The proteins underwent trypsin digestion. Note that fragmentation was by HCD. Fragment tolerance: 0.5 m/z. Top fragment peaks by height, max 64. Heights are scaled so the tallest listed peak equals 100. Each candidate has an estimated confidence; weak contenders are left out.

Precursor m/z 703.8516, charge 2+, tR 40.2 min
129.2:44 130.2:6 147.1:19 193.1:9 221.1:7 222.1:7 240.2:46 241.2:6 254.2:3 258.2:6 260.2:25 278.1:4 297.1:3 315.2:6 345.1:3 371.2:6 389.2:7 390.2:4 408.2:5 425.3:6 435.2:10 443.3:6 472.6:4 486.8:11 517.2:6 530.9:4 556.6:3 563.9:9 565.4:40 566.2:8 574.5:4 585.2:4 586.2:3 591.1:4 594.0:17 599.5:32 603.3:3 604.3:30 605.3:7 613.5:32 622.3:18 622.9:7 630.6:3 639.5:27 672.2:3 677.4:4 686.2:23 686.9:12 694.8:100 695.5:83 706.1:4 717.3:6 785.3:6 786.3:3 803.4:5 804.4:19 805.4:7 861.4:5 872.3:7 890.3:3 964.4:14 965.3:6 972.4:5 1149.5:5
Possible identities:
1. EKGQC[+57.0215]SISQELK 0.99
Chemical formula: C57H99N17O22S
Intensity explained: 52%
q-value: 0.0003
Observed mass: 1405.689 Da
Stretches of unproven order: none
Peak labels: 694.8: prec-H2O++ | 240.2: b2-H2O+ | 129.2: y1-H2O+ | 604.3: y5+ | 639.5: y11++ | 260.2: y2+ | 804.4: y7+ | 147.1: y1+ | 964.4: y8+ | 605.3: y5+ M+1 | 805.4: y7+ M+1 | 389.2: y3+ | 872.3: b8-H2O+ | 785.3: b7-H2O+ | 517.2: y4+ | 717.3: y6+ | 315.2: b3+ | 965.3: y8+ M+1 | 371.2: y3-H2O+ | 258.2: b2+ | 425.3: b4-H2O+ | 443.3: b4+ | 1149.5: y10+ | 803.4: b7+ | 585.2: b5-H2O+ | 672.2: b6-H2O+ | 297.1: b3-H2O+ | 890.3: b8+ | 603.3: b5+